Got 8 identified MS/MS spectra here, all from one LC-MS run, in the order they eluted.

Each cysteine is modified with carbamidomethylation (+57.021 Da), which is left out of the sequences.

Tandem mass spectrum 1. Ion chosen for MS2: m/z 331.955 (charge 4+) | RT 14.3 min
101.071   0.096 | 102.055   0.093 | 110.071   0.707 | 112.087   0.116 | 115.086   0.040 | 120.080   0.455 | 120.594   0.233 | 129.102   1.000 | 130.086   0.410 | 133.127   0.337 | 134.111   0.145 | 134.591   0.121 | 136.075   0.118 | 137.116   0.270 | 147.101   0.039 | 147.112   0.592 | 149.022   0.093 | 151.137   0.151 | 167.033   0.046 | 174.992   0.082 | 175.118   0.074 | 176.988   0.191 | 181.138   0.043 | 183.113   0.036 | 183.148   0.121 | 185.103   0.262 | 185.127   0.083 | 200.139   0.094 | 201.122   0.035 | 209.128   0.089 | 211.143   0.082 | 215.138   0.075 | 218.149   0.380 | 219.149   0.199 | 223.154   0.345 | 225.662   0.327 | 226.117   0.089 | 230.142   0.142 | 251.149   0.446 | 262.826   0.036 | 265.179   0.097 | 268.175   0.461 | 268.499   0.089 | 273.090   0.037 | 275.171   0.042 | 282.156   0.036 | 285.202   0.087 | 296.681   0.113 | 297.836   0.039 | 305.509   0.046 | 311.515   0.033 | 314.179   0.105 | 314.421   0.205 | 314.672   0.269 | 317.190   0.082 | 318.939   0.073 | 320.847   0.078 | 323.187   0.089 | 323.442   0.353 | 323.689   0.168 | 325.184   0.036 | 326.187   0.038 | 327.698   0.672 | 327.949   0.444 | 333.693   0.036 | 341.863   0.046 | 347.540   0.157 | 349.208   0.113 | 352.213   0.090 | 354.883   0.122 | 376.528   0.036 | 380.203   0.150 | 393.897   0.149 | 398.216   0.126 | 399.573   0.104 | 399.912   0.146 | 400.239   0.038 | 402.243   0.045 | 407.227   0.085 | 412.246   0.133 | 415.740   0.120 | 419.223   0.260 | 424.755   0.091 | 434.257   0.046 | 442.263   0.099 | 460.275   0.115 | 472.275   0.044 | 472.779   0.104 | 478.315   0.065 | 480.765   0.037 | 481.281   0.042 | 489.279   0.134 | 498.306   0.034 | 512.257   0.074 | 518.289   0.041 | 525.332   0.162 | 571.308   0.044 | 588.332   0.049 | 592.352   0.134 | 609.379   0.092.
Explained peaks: y1 147.11, y2 218.15, y4 460.28, y5 588.33, y7^2+ 415.74, y8^2+ 472.28, y9^3+ 347.54, y10^3+ 399.57, b2 285.20, b5 609.38, y1-H2O 129.10, y1-NH3 130.09, y2-H2O 200.14, y2-NH3 201.12, y4-H2O 442.26, y5-NH3 571.31, y7-NH3^2+ 407.23, b2-NH3 268.18, b2-NH3^2+ 134.59, b4-NH3 478.32, b5-NH3 592.35, b5-NH3^2+ 296.68, b7-NH3^2+ 424.76, b8-NH3^2+ 489.28, precursor-NH3^4+ 327.70, int(PLN) 325.18, immonium Q 101.07, immonium E 102.06, immonium R-NH3 112.09, precursor-NH3^4+ isotope 327.95
Proposed peptide: KRPLNKQELAK
Reliability: secure, 99%
Calculated monoisotopic mass: 1323.7987 Da
Measured neutral mass: 1323.791 Da
Stretches of unproven order: E8-L9

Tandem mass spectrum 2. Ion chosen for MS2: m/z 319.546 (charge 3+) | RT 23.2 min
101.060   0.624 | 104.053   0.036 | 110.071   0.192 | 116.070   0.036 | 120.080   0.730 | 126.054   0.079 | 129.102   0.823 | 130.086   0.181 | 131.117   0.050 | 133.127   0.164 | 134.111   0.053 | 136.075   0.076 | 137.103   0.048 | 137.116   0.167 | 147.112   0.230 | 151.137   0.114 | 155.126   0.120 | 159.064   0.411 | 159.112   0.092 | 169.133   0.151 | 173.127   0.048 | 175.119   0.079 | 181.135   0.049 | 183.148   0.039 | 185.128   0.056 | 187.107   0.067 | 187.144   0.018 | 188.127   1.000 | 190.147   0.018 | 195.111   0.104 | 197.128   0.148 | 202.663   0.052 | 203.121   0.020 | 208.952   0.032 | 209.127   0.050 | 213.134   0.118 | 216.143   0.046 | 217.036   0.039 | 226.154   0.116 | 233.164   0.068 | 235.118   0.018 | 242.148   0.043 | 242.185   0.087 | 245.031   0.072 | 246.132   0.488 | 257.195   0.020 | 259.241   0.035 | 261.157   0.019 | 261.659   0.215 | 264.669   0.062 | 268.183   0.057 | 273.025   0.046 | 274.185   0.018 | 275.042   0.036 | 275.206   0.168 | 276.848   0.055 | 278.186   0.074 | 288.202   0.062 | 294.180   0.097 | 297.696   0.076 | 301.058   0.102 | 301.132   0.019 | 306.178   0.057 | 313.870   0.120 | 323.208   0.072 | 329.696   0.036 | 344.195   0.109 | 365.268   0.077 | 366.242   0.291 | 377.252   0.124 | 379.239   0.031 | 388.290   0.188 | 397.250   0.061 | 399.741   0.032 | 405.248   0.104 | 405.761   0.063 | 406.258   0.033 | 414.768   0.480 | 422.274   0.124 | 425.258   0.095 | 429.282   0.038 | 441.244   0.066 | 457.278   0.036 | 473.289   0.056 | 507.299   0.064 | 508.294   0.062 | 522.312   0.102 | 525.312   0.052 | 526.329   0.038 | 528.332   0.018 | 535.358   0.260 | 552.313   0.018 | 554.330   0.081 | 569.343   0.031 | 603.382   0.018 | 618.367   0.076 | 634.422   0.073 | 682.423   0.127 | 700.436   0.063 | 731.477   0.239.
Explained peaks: y1 147.11, y2 275.21, y3 388.29, y4 535.36, y4^2+ 268.18, y5 634.42, y6 731.48, y6^2+ 366.24, y7^2+ 414.77, y7^3+ 276.85, b2 226.15, b3 323.21, b4 422.27, b5 569.34, b6 682.42, b7^2+ 405.76, y1-H2O 129.10, y1-NH3 130.09, y2-H2O 257.20, y7-NH3^2+ 406.26, b2-NH3 209.13, b3-NH3 306.18, b4-NH3 405.25, b5-NH3 552.31, b7-NH3^2+ 397.25, precursor-NH3^3+ 313.87, int(PPV) 294.18, int(PVF) 344.20, int(PPVF) 441.24, int(PVFL) 457.28, int(PPVFL) 554.33, immonium F 120.08
Proposed peptide: KPPVFLKK
Reliability: secure, 99%
Calculated monoisotopic mass: 955.6219 Da
Measured neutral mass: 955.616 Da
Stretches of unproven order: none

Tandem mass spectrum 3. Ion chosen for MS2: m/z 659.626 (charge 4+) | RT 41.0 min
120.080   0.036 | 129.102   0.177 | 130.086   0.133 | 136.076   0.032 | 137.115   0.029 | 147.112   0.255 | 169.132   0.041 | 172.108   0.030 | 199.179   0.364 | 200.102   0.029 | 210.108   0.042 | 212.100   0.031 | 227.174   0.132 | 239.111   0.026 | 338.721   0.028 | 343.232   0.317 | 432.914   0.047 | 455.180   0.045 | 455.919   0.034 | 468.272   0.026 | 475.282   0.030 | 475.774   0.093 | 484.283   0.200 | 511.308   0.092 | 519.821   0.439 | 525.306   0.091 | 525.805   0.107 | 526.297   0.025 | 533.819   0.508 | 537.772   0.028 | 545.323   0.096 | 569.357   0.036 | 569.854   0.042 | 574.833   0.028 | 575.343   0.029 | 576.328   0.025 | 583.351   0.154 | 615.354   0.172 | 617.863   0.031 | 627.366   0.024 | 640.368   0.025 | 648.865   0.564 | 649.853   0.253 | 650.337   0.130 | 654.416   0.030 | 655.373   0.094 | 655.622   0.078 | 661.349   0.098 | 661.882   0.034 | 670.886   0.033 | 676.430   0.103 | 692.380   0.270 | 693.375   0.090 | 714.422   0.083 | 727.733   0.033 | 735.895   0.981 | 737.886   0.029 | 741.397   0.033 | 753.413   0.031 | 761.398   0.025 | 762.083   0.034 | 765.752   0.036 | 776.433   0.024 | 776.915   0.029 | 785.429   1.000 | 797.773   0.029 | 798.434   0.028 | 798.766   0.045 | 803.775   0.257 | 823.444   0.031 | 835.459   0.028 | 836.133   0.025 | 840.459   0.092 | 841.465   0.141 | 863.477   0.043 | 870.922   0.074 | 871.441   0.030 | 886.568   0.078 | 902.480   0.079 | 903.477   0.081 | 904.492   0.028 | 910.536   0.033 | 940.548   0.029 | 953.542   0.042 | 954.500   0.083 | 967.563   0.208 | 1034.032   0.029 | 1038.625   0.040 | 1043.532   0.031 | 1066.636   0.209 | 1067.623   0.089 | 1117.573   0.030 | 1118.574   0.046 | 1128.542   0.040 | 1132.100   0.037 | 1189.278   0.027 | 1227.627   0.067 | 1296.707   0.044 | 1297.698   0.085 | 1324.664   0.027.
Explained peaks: y1 147.11, y3 343.23, y6 654.42, y12^2+ 648.87, y12^3+ 432.91, y13^2+ 692.38, y14^2+ 735.90, y15^2+ 785.43, y17^2+ 863.48, y23^3+ 803.78, y24^3+ 841.47, b2 227.17, b8 910.54, b9 967.56, b9^2+ 484.28, b10 1066.64, b10^2+ 533.82, b11^2+ 583.35, y1-H2O 129.10, y1-NH3 130.09, y10-H2O 1067.62, y15-NH3^2+ 776.92, y22-H2O^2+ 1132.10, b3-H2O^2+ 169.13, b9-H2O^2+ 475.28, b9-NH3^2+ 475.77, b10-NH3^2+ 525.31, b12-H2O^2+ 617.86, a2 199.18, precursor-NH3^4+ 655.37, int(PN) 212.10, b10-NH3^2+ isotope 525.81, precursor-NH3^4+ isotope 655.62
Proposed peptide: ILKRPTSNGVVSSPNSTSRPTLPVK
Reliability: probable, 90%
Calculated monoisotopic mass: 2634.4817 Da
Measured neutral mass: 2634.475 Da
Stretches of unproven order: K3-N8, P14-R19, P20-L22, P23-V24

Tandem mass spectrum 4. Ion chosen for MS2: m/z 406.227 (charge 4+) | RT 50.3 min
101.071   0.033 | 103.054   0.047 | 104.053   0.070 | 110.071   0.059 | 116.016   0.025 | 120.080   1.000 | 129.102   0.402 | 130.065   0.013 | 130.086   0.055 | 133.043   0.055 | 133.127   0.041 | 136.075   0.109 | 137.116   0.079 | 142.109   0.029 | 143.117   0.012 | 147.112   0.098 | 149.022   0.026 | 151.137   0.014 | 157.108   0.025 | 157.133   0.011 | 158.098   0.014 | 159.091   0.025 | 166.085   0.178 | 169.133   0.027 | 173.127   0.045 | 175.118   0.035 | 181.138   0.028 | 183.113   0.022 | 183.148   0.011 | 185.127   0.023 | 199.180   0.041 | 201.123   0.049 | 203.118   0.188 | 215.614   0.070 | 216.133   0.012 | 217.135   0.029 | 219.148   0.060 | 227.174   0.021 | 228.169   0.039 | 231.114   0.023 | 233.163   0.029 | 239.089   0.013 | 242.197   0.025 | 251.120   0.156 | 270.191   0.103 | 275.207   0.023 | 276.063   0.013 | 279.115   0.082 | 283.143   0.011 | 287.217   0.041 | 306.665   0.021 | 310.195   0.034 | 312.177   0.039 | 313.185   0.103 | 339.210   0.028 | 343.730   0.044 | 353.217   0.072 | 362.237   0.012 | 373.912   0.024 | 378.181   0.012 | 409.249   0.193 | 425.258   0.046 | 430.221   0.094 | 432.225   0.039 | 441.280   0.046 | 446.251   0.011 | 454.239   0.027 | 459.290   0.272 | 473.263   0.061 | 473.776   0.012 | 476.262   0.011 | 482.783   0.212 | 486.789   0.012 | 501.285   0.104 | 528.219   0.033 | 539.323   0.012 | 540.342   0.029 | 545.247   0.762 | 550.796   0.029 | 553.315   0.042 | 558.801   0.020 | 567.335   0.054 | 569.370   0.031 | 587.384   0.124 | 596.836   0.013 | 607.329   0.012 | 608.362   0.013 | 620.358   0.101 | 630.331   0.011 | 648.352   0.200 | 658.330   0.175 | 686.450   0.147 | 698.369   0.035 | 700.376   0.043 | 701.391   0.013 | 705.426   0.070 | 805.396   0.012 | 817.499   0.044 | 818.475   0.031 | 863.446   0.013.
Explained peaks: y1 147.11, y2 275.21, y3 362.24, y4 459.29, y5 587.38, y6 686.45, y6^2+ 343.73, y7 817.50, y7^2+ 409.25, y8^2+ 482.78, y9^2+ 539.32, y10^2+ 596.84, b2 270.19, b3 430.22, b3^2+ 215.61, b4 545.25, b5 658.33, b6 805.40, y1-H2O 129.10, y1-NH3 130.09, y4-H2O 441.28, y5-H2O 569.37, y8-H2O^2+ 473.78, b4-NH3 528.22, a2 242.20, a5 630.33, int(MV-CO) 203.12, int(SK) 216.13, int(VK) 228.17, int(MV) 231.11, int(FM-CO) 251.12, int(CD) 276.06, int(FM) 279.12, int(KPS) 313.19, int(FMV) 378.18, immonium M 104.05, immonium F 120.08, immonium C(cam) 133.04
Proposed peptide: RLCDLFMVKPSKK
Reliability: secure, 99%
Calculated monoisotopic mass: 1620.8844 Da
Measured neutral mass: 1620.879 Da
Stretches of unproven order: R1-L2

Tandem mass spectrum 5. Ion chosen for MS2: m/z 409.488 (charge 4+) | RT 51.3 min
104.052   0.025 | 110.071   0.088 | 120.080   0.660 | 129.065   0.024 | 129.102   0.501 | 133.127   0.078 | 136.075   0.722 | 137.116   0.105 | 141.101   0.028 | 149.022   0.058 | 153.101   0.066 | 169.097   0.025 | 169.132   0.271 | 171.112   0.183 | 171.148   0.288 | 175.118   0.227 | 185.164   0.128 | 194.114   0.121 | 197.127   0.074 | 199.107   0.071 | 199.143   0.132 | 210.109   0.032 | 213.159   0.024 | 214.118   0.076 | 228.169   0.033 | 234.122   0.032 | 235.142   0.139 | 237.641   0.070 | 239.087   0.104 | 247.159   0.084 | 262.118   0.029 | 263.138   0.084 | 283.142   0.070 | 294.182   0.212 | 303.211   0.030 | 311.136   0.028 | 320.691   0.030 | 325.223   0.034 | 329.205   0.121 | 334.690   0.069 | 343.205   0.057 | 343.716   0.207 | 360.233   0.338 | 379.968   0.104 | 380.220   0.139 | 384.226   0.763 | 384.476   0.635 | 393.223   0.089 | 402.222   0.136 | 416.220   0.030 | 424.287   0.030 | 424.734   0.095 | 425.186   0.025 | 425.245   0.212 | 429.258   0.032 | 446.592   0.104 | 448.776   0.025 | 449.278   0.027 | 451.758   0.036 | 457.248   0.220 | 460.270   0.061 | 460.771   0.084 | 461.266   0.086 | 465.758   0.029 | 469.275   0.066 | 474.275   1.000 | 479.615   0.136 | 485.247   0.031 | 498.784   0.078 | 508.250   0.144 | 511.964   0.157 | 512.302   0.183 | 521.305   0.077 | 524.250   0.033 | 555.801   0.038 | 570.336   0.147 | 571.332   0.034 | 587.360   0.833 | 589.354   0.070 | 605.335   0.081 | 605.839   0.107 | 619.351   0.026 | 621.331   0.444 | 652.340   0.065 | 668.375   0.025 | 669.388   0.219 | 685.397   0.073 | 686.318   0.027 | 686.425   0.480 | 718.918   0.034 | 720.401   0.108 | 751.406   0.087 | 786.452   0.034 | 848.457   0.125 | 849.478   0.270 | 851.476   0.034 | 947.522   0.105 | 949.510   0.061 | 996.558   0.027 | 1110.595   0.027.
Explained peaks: y1 175.12, y2 303.21, y3 360.23, y4 474.28, y4^2+ 237.64, y5 587.36, y5^2+ 294.18, y6 686.43, y6^2+ 343.72, y7 849.48, y7^2+ 425.25, y8 996.56, y8^2+ 498.78, y9 1110.60, y9^2+ 555.80, y10^2+ 605.34, y11^2+ 669.39, y11^3+ 446.59, y12^2+ 718.92, y12^3+ 479.62, y13^3+ 511.96, y13^4+ 384.23, b2 199.11, b7 786.45, b8 949.51, y3-NH3 343.21, y4-NH3 457.25, y5-NH3 570.34, a2 171.11, int(PV-CO) 169.13, int(VI-CO) 185.16, int(PV) 197.13, int(VI) 213.16, int(VN) 214.12, int(VK) 228.17, int(NF-CO) 234.12, int(YV-CO) 235.14, int(NF) 262.12, int(YV) 263.14, int(FY-CO) 283.14, int(FY) 311.14, int(PVK) 325.22, int(PVKV) 424.29, int(VNFY) 524.25, int(PVKVNF) 685.40, immonium F 120.08, immonium Y 136.08, y13^4+ isotope 384.48, y13^3+ isotope 512.30, y10^2+ isotope 605.84
Proposed peptide: TPVKVNFYVINGKR
Reliability: secure, 99%
Calculated monoisotopic mass: 1633.9304 Da
Measured neutral mass: 1633.923 Da
Stretches of unproven order: none

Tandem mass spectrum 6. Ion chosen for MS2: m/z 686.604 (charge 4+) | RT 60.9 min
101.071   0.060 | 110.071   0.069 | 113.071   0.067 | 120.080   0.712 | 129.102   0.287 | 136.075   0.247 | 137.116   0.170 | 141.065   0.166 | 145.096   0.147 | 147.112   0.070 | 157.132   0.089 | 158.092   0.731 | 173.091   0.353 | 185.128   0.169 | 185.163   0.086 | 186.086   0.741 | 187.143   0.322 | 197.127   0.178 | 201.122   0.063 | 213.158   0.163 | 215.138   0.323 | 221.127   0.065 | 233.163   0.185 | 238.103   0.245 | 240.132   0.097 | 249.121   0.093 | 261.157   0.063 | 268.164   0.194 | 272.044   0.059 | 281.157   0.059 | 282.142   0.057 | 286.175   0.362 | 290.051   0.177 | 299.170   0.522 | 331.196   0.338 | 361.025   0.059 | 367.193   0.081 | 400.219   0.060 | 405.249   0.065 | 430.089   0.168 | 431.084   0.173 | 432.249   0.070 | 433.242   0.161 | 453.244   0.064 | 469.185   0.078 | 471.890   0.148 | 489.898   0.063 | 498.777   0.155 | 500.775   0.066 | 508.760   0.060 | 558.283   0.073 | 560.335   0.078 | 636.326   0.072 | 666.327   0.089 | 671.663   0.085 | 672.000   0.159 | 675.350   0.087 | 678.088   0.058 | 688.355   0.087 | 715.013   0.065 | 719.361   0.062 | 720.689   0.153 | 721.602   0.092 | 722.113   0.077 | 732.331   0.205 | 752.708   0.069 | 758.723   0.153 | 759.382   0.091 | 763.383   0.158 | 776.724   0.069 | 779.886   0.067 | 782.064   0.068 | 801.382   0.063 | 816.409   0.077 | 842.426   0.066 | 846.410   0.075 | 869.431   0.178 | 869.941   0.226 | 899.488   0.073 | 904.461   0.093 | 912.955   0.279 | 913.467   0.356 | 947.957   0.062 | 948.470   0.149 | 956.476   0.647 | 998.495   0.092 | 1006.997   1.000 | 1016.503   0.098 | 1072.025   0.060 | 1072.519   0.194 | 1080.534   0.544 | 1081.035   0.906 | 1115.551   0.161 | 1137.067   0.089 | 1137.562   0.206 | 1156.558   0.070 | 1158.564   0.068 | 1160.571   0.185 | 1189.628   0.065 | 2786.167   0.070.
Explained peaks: y1 147.11, y3 331.20, y4 432.25, y5 560.34, y6 675.35, y8 904.46, y10 1115.55, y10^2+ 558.28, y16^2+ 869.43, y17^2+ 912.96, y18^2+ 956.48, y19^2+ 1007.00, y19^3+ 671.66, y20^2+ 1080.53, y20^3+ 720.69, y21^2+ 1137.07, y22^3+ 782.06, b2 186.09, b3 299.17, b4 400.22, b22^2+ 1156.56, y1-H2O 129.10, y18-NH3^2+ 947.96, y19-NH3^2+ 998.50, y20-NH3^2+ 1072.03, b3-H2O 281.16, b3-NH3 282.14, b5-H2O 453.24, a2 158.09, int(TA-CO) 145.10, int(AL-CO) 157.13, int(TA) 173.09, int(AL) 185.13, int(LT-CO) 187.14, int(LT-H2O) 197.13, int(LT) 215.14, int(FT-CO) 221.13, int(LF-CO) 233.16, int(FT) 249.12, int(LF) 261.16, int(ALT-H2O) 268.16, int(ALT) 286.18, int(TALF) 433.24, immonium Q 101.07, immonium F 120.08, y19^3+ isotope 672.00, y20^2+ isotope 1081.04, y21^2+ isotope 1137.56
Proposed peptide: NALTALFTSSGRPPSQPNTQDKTPSK
Reliability: secure, 99%
Calculated monoisotopic mass: 2742.3937 Da
Measured neutral mass: 2742.387 Da
Stretches of unproven order: N1-A2, G11-Q16, P17-N18, T19-Q20, P24-S25

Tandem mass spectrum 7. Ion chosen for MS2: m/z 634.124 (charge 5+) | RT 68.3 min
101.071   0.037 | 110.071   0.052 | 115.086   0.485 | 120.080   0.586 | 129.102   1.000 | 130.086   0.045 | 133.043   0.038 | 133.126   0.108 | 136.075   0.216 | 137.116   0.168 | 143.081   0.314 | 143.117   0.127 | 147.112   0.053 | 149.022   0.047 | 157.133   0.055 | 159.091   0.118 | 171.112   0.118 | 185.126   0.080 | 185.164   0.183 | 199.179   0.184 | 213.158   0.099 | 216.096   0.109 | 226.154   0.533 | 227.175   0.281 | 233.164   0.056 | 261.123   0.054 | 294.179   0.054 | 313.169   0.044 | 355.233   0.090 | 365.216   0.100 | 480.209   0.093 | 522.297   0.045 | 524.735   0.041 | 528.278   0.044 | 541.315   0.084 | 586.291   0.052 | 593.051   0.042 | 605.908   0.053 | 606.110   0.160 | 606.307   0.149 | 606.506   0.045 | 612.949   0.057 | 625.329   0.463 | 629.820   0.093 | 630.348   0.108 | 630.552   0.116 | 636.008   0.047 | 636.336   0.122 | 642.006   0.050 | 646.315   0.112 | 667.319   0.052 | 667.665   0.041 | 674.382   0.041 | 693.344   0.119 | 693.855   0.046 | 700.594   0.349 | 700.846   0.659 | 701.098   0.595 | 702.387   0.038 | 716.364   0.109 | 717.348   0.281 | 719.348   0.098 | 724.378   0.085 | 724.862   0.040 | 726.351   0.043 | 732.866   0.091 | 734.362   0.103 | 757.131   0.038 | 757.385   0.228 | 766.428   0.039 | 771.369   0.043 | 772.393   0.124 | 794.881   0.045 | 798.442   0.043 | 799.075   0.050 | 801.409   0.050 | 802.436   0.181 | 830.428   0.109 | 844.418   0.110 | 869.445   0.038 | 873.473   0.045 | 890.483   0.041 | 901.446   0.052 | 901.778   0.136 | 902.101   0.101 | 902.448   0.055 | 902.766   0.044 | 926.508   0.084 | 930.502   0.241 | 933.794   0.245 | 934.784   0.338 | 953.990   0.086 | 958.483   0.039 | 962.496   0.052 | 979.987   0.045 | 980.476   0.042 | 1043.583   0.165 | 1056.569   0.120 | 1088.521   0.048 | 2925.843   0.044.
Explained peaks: y1 147.11, y2 294.18, y3 365.22, y4 528.28, y5 625.33, y5^2+ 313.17, y6 772.39, y11^2+ 693.34, y12^2+ 757.39, y16^2+ 979.99, y22^3+ 901.45, y23^3+ 933.79, b2 143.08, b13^2+ 734.36, b21^3+ 799.08, b24^3+ 934.78, b25^3+ 958.48, y1-H2O 129.10, y1-NH3 130.09, a2 115.09, immonium Q 101.07, immonium H 110.07, immonium F 120.08, immonium C(cam) 133.04, immonium Y 136.08, y22^3+ isotope 901.78
Proposed peptide: AAPKPPFQSHFCVVSKPKDCIFPYAFK
Reliability: secure, 99%
Calculated monoisotopic mass: 3165.5932 Da
Measured neutral mass: 3165.584 Da
Stretches of unproven order: P3-K4, P6-F11, C12-V13, V14-S15, P17-I21

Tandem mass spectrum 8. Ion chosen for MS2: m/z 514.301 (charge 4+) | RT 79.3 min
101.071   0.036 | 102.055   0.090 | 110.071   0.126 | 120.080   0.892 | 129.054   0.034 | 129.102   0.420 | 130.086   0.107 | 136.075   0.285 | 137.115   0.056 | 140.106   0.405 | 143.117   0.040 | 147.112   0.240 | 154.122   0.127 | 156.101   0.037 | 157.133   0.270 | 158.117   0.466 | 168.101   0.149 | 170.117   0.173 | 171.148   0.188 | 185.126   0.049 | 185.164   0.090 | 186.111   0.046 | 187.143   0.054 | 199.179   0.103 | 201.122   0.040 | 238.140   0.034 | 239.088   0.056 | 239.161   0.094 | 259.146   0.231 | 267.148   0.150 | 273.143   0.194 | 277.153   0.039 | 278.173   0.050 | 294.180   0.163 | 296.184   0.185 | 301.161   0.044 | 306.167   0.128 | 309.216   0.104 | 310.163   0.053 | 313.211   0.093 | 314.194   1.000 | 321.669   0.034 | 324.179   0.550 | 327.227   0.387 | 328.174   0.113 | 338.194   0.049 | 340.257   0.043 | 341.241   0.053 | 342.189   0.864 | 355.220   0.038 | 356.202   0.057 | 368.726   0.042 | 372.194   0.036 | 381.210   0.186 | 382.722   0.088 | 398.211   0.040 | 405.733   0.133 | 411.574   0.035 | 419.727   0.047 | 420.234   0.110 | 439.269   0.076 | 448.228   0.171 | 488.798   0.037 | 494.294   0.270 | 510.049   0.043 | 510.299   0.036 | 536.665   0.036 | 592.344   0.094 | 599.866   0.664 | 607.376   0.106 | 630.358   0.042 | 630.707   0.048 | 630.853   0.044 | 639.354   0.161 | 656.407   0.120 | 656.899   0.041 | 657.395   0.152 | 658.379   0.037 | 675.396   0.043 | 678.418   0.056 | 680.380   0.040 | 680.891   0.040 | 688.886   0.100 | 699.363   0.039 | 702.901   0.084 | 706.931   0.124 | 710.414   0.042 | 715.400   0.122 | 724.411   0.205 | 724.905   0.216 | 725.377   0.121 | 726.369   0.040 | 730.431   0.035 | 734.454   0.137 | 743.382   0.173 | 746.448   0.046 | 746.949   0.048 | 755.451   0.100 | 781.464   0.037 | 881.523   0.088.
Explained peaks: y1 147.11, y2 294.18, y3 381.21, y4 494.29, y5 607.38, y6 678.42, y11^2+ 599.87, y12^2+ 656.41, y13^2+ 706.93, y14^2+ 755.45, b3 301.16, b4 448.23, b5^2+ 273.14, b6^2+ 321.67, b7 743.38, b7^2+ 372.19, b12^2+ 639.35, b13^2+ 688.89, b14^2+ 724.41, y1-H2O 129.10, y1-NH3 130.09, y2-NH3 277.15, y14-H2O^2+ 746.45, y14-NH3^2+ 746.95, b7-H2O 725.38, b8-H2O^2+ 419.73, b12-H2O^2+ 630.36, b12-NH3^2+ 630.85, b13-NH3^2+ 680.38, b14-H2O^2+ 715.40, a4 420.23, precursor-NH3^4+ 510.05, immonium F 120.08, precursor-NH3^4+ isotope 510.30
Proposed peptide: GSRFPPTLPRPAVAILSFK
Reliability: secure, 99%
Calculated monoisotopic mass: 2053.1837 Da
Measured neutral mass: 2053.175 Da
Stretches of unproven order: G1-R3, P9-A12

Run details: The sample was taken from Homo sapiens. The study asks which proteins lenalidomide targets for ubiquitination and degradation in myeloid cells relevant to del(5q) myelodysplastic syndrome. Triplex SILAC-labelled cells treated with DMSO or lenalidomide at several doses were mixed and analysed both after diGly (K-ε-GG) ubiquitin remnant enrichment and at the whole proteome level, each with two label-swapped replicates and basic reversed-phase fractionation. The sample: extract: whole proteome; method: triplex SILAC (light/medium/heavy), basic reversed-phase fractionation, Q Exactive; silac mix: light lenalidomide 1 uM, medium lenalidomide 10 uM, heavy DMSO; fraction: 24. The protein sample was treated with trypsin for digestion. Which fragmentation method? HCD.